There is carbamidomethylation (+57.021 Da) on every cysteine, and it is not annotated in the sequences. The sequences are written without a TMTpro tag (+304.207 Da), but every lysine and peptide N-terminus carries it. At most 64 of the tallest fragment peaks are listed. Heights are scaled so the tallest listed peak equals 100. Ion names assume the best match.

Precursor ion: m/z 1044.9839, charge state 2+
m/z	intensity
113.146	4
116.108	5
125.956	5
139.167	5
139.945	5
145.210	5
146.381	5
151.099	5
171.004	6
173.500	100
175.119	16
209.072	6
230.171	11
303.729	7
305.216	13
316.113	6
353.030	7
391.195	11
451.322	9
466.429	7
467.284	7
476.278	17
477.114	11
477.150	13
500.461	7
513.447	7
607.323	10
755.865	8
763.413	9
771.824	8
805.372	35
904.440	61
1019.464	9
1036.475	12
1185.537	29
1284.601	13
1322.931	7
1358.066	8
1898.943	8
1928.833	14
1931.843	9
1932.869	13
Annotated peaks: 175.119 is y1, 305.216 is cleaved tag, 391.195 is y3, 476.278 is b2, 607.323 is b3, 763.413 is b5, 805.372 is y7, 904.440 is y8, 1019.464 is y9, 1036.475 is p-NH3^2, 1185.537 is b8, 1284.601 is b9
Candidates, best first: {"GNMGVCFDVPTSESER": 0.99}
Mods: only the fixed ones
Theoretical neutral mass: 2087.9577 Da
Precursor mass error: -2.1 ppm
Bond coverage: 8 of 15
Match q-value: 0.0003
Source protein: ATP-dependent RNA helicase DDX50 (Ddx50, Q99MJ9)
Species: Mus musculus

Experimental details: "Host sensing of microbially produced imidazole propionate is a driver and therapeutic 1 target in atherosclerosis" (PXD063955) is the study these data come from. Origin (species): Mus musculus. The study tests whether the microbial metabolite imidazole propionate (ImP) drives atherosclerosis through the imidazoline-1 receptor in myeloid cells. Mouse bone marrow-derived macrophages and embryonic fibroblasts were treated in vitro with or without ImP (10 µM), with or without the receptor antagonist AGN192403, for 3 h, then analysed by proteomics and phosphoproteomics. Cleaved with trypsin. The spectra come from Orbitrap Fusion, and fragmentation was by HCD.